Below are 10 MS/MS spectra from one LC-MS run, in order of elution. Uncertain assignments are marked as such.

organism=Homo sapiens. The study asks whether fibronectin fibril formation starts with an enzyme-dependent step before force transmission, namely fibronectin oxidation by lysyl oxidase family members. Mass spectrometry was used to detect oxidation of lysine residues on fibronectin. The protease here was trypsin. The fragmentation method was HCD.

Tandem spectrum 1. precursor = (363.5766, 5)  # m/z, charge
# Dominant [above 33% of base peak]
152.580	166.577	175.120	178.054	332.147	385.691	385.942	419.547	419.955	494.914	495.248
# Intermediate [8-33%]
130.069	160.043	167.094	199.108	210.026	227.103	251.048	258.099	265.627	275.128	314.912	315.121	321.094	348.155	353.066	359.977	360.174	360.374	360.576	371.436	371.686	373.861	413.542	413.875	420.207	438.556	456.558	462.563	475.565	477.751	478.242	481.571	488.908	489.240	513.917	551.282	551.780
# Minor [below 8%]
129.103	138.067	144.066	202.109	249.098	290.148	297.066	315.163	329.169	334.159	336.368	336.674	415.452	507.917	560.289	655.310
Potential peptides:
1. HH(cam)PEHFSGRPREDR (0.30)
2. H(cam)HPEHFSGRPREDR (0.20)
3. HHPEH(cam)FSGRPREDR (0.10)
The peaks do not settle the modification site.
Observed mass: 1812.847 Da
Labelled peaks for the leading candidate:
* 175.120 = y1
* 290.148 = y2
* 336.674 = y5²⁺
* 560.289 = y9²⁺
* 373.861 = y9³⁺
* 419.547 = y10³⁺
* 462.563 = y11³⁺
* 494.914 = y12³⁺
* 332.147 = b2
* 166.577 = b2²⁺
* 348.155 = b5²⁺
* 655.310 = y5-NH3
* 477.751 = y8-H2O²⁺
* 478.242 = y8-NH3²⁺
* 551.282 = y9-H2O²⁺
* 551.780 = y9-NH3²⁺
* 359.977 = precursor-H2O⁵⁺
* 360.174 = precursor-NH3⁵⁺
* 360.374 = precursor-NH3⁵⁺+i
* 360.576 = precursor-NH3⁵⁺+2i
* 495.248 = y12³⁺+i

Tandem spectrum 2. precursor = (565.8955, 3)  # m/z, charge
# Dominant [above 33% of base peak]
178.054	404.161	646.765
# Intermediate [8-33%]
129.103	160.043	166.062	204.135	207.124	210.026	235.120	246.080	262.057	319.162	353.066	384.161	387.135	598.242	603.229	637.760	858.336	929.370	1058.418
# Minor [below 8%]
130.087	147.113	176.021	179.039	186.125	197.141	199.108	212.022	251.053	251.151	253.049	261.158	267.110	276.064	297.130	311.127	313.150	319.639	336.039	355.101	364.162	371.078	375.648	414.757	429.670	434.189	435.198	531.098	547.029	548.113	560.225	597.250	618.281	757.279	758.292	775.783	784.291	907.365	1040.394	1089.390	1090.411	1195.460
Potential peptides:
1. KC(cam)DPHEATC(cam)YDDGK (0.99)
Modified residues: carbamidomethylation on C2 and carbamidomethylation on C9
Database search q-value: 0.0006
From protein: Fibronectin (FN1, P02751)
Observed mass: 1694.665 Da
Specificity: one end was not made by the enzyme
Residues the ladder does not order: C2-D3
Labelled peaks:
* 147.113 = y1
* 204.135 = y2
* 319.162 = y3
* 434.189 = y4
* 597.250 = y5
* 757.279 = y6
* 858.336 = y7
* 429.670 = y7²⁺
* 929.370 = y8
* 1058.418 = y9
* 1195.460 = y10
* 598.242 = y10²⁺
* 646.765 = y11²⁺
* 784.291 = y13²⁺
* 404.161 = b3
* 319.639 = b5²⁺
* 384.161 = b6²⁺
* 129.103 = y1-H2O
* 130.087 = y1-NH3
* 186.125 = y2-H2O
* 1040.394 = y9-H2O
* 637.760 = y11-H2O²⁺
* 775.783 = y13-NH3²⁺
* 387.135 = b3-NH3
* 311.127 = b5-NH3²⁺
* 375.648 = b6-NH3²⁺
* 560.225 = precursor-NH3³⁺
* 207.124 = int PH-CO
* 235.120 = int PH
* 267.110 = int HE
* 276.064 = int C(cam)D
* 364.162 = int PHE
* 435.198 = int PHEA

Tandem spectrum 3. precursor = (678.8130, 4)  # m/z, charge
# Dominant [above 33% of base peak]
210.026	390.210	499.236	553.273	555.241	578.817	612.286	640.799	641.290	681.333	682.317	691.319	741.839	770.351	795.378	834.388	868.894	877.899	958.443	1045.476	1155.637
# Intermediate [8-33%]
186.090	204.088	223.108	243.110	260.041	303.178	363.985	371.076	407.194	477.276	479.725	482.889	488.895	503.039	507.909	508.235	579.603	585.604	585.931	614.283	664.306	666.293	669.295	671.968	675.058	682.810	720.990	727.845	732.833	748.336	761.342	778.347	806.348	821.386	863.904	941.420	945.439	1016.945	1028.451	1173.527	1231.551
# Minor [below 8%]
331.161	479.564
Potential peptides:
1. C(cam)RRPGGEPSPEGTTGQSYNQYSQR (0.99)
Modified residues: carbamidomethylation on C1
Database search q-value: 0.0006
From protein: Fibronectin (FN1, P02751)
Observed mass: 2711.223 Da
Specificity: one end was not made by the enzyme
Residues the ladder does not order: C1-E7, P8-S9, P10-E11, Q23-R24
Labelled peaks:
* 303.178 = y2
* 390.210 = y3
* 553.273 = y4
* 681.333 = y5
* 795.378 = y6
* 958.443 = y7
* 479.725 = y7²⁺
* 1045.476 = y8
* 1173.527 = y9
* 666.293 = y11²⁺
* 407.194 = b7²⁺
* 499.236 = b9²⁺
* 612.286 = b11²⁺
* 640.799 = b12²⁺
* 691.319 = b13²⁺
* 741.839 = b14²⁺
* 770.351 = b15²⁺
* 834.388 = b16²⁺
* 877.899 = b17²⁺
* 585.604 = b17³⁺
* 664.306 = y5-NH3
* 778.347 = y6-NH3
* 941.420 = y7-NH3
* 1028.451 = y8-NH3
* 682.317 = b13-H2O²⁺
* 682.810 = b13-NH3²⁺
* 732.833 = b14-H2O²⁺
* 761.342 = b15-H2O²⁺
* 868.894 = b17-H2O²⁺
* 186.090 = int GQ
* 243.110 = int NQ

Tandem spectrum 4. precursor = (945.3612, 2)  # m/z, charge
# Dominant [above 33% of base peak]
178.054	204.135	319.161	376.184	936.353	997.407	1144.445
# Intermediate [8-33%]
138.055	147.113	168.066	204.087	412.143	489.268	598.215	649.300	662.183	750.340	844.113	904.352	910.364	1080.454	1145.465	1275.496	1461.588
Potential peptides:
1. QGEN(deam)GQMM(ox)SC(cam)TC(cam)LGN(deam)GK (0.85)
2. Q(deam)GENGQMM(ox)SC(cam)TC(cam)LGN(deam)GK (0.10)
The peaks do not settle the modification site.
Modified residues: deamidation on N4, oxidation on M8, carbamidomethylation on C10, carbamidomethylation on C12 and deamidation on N15
From protein: Fibronectin (FN1, P02751)
Observed mass: 1888.708 Da
Residues the ladder does not order: Q1-Q6, S9-C10
Labelled peaks for the leading candidate:
* 147.113 = y1
* 204.135 = y2
* 319.161 = y3
* 376.184 = y4
* 489.268 = y5
* 649.300 = y6
* 750.340 = y7
* 997.407 = y9
* 1144.445 = y10
* 1275.496 = y11
* 1080.454 = y10-CH4SO
* 412.143 = b4-H2O
* 598.215 = b6-NH3
* 936.353 = precursor-H2O²⁺

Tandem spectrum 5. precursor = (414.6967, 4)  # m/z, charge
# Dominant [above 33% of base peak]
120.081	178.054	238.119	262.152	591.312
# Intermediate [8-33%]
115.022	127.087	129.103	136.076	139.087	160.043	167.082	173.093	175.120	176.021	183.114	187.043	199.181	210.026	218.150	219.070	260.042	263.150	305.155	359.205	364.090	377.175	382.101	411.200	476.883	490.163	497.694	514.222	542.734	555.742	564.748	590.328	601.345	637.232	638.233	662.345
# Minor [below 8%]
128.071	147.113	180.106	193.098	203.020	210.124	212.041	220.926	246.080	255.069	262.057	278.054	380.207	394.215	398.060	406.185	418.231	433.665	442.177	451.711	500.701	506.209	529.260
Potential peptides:
1. QVGSGVTTDQVQAEAK + a calcium ion in place of two protons (+37.947 Da) (site open) (0.40)
Observed mass: 1654.758 Da
Labelled peaks:
* 147.113 = y1
* 218.150 = y2
* 418.231 = y4
* 514.222 = y9²⁺
* 564.748 = y10²⁺
* 129.103 = y1-H2O
* 529.260 = y5-NH3
* 555.742 = y10-H2O²⁺
* 210.124 = b2-H2O
* 411.200 = b5-H2O

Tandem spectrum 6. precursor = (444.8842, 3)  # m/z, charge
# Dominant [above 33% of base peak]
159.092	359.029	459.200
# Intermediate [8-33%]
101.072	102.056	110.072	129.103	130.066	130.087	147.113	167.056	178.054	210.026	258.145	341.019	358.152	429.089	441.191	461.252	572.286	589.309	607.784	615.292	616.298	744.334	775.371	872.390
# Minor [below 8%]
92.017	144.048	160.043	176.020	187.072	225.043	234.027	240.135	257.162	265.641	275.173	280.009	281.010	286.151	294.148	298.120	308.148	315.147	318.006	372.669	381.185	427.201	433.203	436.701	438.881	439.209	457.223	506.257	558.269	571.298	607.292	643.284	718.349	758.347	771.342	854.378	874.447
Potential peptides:
1. (cam)-TYHVGEQWQK (0.40)
2. TYH(cam)VGEQWQK (0.25)
The peaks do not settle the modification site.
Observed mass: 1331.631 Da
Labelled peaks for the leading candidate:
* 147.113 = y1
* 275.173 = y2
* 461.252 = y3
* 589.309 = y4
* 718.349 = y5
* 775.371 = y6
* 874.447 = y7
* 506.257 = y8²⁺
* 459.200 = b3
* 558.269 = b4
* 615.292 = b5
* 308.148 = b5²⁺
* 744.334 = b6
* 372.669 = b6²⁺
* 872.390 = b7
* 436.701 = b7²⁺
* 129.103 = y1-H2O
* 130.087 = y1-NH3
* 257.162 = y2-H2O
* 258.145 = y2-NH3
* 571.298 = y4-H2O
* 572.286 = y4-NH3
* 758.347 = y6-NH3
* 441.191 = b3-H2O
* 854.378 = b7-H2O
* 294.148 = a2
* 438.881 = precursor-H2O³⁺
* 439.209 = precursor-NH3³⁺
* 187.072 = int GE
* 315.147 = int QW
* 457.223 = int YHVG
* 101.072 = Q immonium
* 102.056 = E immonium
* 110.072 = H immonium
* 159.092 = W immonium

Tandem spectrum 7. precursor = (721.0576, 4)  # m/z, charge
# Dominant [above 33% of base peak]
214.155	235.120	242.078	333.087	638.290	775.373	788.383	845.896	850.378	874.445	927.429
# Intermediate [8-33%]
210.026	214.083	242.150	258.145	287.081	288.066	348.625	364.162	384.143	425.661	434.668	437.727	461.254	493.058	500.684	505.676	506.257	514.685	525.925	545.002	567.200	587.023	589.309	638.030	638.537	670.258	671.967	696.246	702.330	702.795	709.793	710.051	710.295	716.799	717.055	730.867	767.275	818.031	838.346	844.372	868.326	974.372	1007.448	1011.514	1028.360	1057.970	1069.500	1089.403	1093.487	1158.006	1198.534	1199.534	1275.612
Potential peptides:
1. (cam)-C(cam)DPHEATC(cam)YDDGKTYHVGEQWQK (0.40)
2. C(cam)D(cam)PHEATC(cam)YDDGKTYHVGEQWQK (0.30)
3. C(cam)DPH(cam)EATC(cam)YDDGKTYHVGEQWQK (0.05)
The peaks do not settle the modification site.
Observed mass: 2880.201 Da
Labelled peaks for the leading candidate:
* 461.254 = y3
* 589.309 = y4
* 775.373 = y6
* 874.445 = y7
* 437.727 = y7²⁺
* 1011.514 = y8
* 506.257 = y8²⁺
* 1275.612 = y10
* 730.867 = y12²⁺
* 788.383 = y13²⁺
* 525.925 = y13³⁺
* 845.896 = y14²⁺
* 927.429 = y15²⁺
* 1007.448 = y16²⁺
* 671.967 = y16³⁺
* 1057.970 = y17²⁺
* 1093.487 = y18²⁺
* 1158.006 = y19²⁺
* 818.031 = y20³⁺
* 850.378 = y21³⁺
* 333.087 = b2
* 567.200 = b4
* 696.246 = b5
* 348.625 = b5²⁺
* 767.275 = b6
* 384.143 = b6²⁺
* 868.326 = b7
* 434.668 = b7²⁺
* 1028.360 = b8
* 514.685 = b8²⁺
* 258.145 = y2-NH3
* 425.661 = b7-H2O²⁺
* 505.676 = b8-H2O²⁺
* 716.799 = precursor-NH3⁴⁺
* 235.120 = int PH
* 364.162 = int PHE
* 717.055 = precursor-NH3⁴⁺+i

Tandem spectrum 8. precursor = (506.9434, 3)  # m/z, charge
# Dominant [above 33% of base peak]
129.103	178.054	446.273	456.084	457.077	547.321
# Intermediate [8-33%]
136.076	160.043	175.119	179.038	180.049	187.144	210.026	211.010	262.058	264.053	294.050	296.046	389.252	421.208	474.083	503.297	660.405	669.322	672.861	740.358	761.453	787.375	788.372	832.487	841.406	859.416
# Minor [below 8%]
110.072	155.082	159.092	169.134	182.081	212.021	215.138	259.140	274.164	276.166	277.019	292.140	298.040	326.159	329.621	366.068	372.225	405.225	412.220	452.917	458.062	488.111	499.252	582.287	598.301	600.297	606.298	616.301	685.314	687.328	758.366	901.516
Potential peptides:
1. (cam)-VPGTSTSATLTGLTR (0.65)
Observed mass: 1517.808 Da
Labelled peaks:
* 175.119 = y1
* 276.166 = y2
* 389.252 = y3
* 446.273 = y4
* 547.321 = y5
* 274.164 = y5²⁺
* 660.405 = y6
* 761.453 = y7
* 832.487 = y8
* 412.220 = b4
* 499.252 = b5
* 600.297 = b6
* 687.328 = b7
* 758.366 = b8
* 859.416 = b9
* 259.140 = y2-NH3
* 372.225 = y3-NH3
* 901.516 = y9-H2O
* 672.861 = y14-H2O²⁺
* 582.287 = b6-H2O
* 669.322 = b7-H2O
* 740.358 = b8-H2O
* 841.406 = b9-H2O
* 129.103 = a1
* 155.082 = int PG
* 187.144 = int TL-CO
* 215.138 = int TL

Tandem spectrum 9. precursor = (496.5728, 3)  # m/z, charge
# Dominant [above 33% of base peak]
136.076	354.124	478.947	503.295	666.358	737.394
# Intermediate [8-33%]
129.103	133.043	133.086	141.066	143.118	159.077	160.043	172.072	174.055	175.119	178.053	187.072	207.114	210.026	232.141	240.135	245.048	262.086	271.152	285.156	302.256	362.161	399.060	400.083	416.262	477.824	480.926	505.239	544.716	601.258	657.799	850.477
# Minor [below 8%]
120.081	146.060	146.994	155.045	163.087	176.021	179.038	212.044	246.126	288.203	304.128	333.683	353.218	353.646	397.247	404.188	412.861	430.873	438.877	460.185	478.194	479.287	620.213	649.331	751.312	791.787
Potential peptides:
1. GEW(kyn)TC(cam)IAYSQLR (0.90)
Modified residues: oxidation to kynurenine on W3 and carbamidomethylation on C5
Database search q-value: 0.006
From protein: Fibronectin (FN1, P02751)
Observed mass: 1486.697 Da
Residues the ladder does not order: G1-E2, W3-T4
Labelled peaks:
* 175.119 = y1
* 288.203 = y2
* 416.262 = y3
* 503.295 = y4
* 666.358 = y5
* 333.683 = y5²⁺
* 737.394 = y6
* 850.477 = y7
* 187.072 = b2
* 478.194 = b4
* 751.312 = b6
* 649.331 = y5-NH3
* 460.185 = b4-H2O
* 620.213 = b5-H2O
* 159.077 = a2
* 262.086 = int TC(cam)
* 133.043 = C(cam) immonium
* 136.076 = Y immonium

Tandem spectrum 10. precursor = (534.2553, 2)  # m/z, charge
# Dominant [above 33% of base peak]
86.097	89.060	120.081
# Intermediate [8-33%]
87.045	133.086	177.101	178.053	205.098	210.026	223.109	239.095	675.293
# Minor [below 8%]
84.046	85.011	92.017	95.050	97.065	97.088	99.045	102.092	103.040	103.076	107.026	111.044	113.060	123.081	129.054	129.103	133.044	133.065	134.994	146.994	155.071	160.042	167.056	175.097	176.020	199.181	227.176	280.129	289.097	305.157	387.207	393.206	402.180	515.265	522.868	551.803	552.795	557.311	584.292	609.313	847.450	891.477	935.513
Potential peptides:
1. LLC(cam)QC(cam)LGFG (0.85)
Modified residues: carbamidomethylation on C3 and carbamidomethylation on C5
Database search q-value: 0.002
From protein: Fibronectin (FN1, P02751)
Observed mass: 1066.496 Da
Specificity: one end was not made by the enzyme
Residues the ladder does not order: F8-G9
Labelled peaks:
* 223.109 = y2
* 280.129 = y3
* 227.176 = b2
* 387.207 = b3
* 515.265 = b4
* 675.293 = b5
* 205.098 = y2-H2O
* 199.181 = a2
* 289.097 = int C(cam)Q
* 402.180 = int LC(cam)Q
* 84.046 = Q-NH3 immonium
* 86.097 = L/I immonium
* 120.081 = F immonium
* 133.044 = C(cam) immonium